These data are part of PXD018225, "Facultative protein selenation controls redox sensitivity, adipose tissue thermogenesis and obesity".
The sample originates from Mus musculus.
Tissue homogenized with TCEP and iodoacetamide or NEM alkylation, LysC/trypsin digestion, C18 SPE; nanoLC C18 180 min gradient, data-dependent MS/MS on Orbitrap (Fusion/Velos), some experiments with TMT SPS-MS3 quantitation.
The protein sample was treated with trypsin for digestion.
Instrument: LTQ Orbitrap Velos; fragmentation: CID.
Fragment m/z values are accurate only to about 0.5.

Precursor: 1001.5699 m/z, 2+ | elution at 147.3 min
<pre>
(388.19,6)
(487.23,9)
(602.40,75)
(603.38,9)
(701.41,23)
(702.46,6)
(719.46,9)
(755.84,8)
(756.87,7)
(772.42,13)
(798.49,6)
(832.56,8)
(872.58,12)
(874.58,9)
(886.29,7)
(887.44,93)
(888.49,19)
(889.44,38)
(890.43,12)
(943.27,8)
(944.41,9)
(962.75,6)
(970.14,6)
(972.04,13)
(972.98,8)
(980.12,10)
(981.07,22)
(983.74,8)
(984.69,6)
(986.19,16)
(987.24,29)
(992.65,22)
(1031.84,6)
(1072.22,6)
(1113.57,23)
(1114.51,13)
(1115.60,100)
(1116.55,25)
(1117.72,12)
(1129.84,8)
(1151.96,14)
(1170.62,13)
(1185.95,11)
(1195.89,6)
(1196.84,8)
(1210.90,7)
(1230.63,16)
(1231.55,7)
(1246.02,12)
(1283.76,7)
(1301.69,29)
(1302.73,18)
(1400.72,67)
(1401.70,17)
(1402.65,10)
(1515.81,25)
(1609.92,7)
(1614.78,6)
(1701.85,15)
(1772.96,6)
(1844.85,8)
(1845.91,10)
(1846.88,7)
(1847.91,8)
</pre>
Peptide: (tmt)-ASVDVADLIGLNLVMSR
Confidence: 0.99
Elemental formula: C84[13C]4H153N22[15N]O27S | Error: +6.0 ppm | Matched intensity: 68% | Bond coverage: 11 of 16 | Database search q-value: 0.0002 | Species: Mus musculus | Neutral mass: 2001.125 Da | Order not shown by the fragments: N12-V14, M15-R17
Assignments:
m/z 388.19: b2
m/z 487.23: b3
m/z 602.40: b4
m/z 603.38: b4 13C
m/z 701.41: b5
m/z 702.46: b5 13C
m/z 719.46: y6
m/z 772.42: b6
m/z 832.56: y7
m/z 887.44: b7
m/z 888.49: b7 13C
m/z 889.44: y8
m/z 890.43: y8 13C
m/z 992.65: p-H2O^2
m/z 1113.57: b9
m/z 1114.51: b9 13C
m/z 1115.60: y10
m/z 1116.55: y10 13C
m/z 1170.62: b10
m/z 1230.63: y11
m/z 1231.55: y11 13C
m/z 1301.69: y12
m/z 1302.73: y12 13C
m/z 1400.72: y13
m/z 1401.70: y13 13C
m/z 1515.81: y14
m/z 1609.92: b14
m/z 1614.78: y15
m/z 1701.85: y16